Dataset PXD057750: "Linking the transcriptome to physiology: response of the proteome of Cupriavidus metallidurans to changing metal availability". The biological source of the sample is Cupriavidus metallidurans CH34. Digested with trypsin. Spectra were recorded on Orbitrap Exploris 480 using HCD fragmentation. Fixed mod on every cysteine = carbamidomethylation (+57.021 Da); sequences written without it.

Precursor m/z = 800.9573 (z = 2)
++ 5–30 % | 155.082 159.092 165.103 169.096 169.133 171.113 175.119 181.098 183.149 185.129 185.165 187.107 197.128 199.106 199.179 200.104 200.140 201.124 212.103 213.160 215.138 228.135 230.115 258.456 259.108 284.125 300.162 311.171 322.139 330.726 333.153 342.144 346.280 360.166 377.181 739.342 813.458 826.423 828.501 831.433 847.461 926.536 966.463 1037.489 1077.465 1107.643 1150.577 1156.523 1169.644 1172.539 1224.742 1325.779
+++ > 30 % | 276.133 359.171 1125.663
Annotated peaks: 175.119 y1, 828.501 y8, 1125.663 y11, 1224.742 y12, 1325.779 y13, 276.133 b2, 377.181 b3, 300.162 y3-NH3, 1107.643 y11-H2O, 259.108 b2-NH3, 359.171 b3-H2O, 169.133 int(VP-CO), 171.113 int(LG), 181.098 int(PT-H2O), 185.165 int(VI-CO), 197.128 int(VP), 199.106 int(PT), 200.104 int(GAA), 201.124 int(TV), 212.103 int(QT-H2O), 213.160 int(VI), 230.115 int(QT)
Peptide: FQTVPTVIVELGAAR
Est. probability: 0.90
Alternative assignments: none in contention
Calculated mass: 1599.8984 Da
Precursor error: +1.0 ppm
Intensity explained: 56%
Bond coverage: 5 of 14
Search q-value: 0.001
Protein: Iron-containing alcohol dehydrogenase (Rmet_4943, Q1LDH1)
Order not shown by the fragments: F1-Q2, P5-V7, I8-A14